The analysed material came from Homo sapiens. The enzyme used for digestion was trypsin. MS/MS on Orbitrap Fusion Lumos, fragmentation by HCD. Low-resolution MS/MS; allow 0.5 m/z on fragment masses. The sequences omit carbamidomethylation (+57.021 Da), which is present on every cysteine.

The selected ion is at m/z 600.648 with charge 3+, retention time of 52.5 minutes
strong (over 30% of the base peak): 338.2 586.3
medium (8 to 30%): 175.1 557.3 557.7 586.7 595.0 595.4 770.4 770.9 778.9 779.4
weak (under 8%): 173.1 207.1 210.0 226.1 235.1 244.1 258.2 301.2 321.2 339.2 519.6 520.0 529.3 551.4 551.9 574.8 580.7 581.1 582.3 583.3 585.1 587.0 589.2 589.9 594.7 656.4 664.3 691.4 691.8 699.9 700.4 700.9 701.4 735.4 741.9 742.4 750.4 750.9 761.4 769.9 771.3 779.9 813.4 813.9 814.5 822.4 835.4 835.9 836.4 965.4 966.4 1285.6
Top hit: (+43.01)-SIGTANRPMGAGEALRR
Conf.: probable
Monoisotopic mass: 1798.9220 Da
Bonds covered: 8 of 16
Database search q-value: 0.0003
Taxon: Homo sapiens
Observed mass: 1798.922 Da
Order taken from the database: N6-R7, P8-E13, A14-R16
Peak assignments:
175.1  y1
226.1  b2-H2O
244.1  b2
258.2  y4++
301.2  b3
529.3  y10++
557.7  y16+++
595.0  p-H2O+++
664.3  y12++
699.9  y13++
750.4  y14++
770.4  y15-NH3++ or y15-H2O++
778.9  y15++
813.4  b16++
822.4  b8-H2O
835.4  y16++
1285.6  b13